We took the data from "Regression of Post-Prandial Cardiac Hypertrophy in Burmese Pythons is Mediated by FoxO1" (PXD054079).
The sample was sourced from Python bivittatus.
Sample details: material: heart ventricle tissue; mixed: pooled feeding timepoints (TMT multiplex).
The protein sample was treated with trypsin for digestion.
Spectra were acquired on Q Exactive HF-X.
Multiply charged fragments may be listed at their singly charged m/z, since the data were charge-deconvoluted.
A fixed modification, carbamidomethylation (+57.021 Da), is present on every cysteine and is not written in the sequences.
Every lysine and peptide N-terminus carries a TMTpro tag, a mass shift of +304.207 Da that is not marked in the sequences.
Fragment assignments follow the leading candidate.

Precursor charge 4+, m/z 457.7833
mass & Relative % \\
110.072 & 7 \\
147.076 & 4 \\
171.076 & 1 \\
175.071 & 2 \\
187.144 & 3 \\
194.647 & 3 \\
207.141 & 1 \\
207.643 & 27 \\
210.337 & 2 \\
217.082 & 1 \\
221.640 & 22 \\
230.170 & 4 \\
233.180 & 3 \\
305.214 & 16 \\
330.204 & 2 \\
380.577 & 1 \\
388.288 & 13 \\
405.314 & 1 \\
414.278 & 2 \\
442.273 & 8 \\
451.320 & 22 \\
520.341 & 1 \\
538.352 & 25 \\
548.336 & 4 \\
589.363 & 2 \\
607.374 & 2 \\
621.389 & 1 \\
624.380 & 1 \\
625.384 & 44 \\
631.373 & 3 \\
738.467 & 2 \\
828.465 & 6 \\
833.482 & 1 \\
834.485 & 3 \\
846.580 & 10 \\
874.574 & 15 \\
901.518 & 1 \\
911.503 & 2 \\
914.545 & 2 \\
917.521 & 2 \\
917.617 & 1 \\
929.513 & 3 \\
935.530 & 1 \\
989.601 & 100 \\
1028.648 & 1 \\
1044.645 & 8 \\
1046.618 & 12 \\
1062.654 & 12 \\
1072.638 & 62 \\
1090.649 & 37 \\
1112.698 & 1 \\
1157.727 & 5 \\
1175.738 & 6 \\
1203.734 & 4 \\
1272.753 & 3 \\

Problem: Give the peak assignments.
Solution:
y(1) 451.320
y(2) 538.352
y(3) 625.384
y(4) 738.467
b(1) 442.273
b(1)++ 221.640
b(2) 874.574
b(3) 989.601
b(4) 1090.649
b(5) 1203.734
y(2)-H2O 520.341
y(3)-H2O 607.374
b(4)-H2O 1072.638
b(6)-H2O 1272.753
a(1) 414.278
a(2) 846.580
a(4) 1062.654
a(5) 1175.738
internal SS-CO 147.076
internal SS 175.071
internal DT 217.082
internal KD 548.336
immonium H 110.072
tag ion 305.214

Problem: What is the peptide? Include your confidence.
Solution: HKDTISSK
Est. probability: 99%
Other possibilities: n/a

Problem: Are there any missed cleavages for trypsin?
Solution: 1 missed, following K2.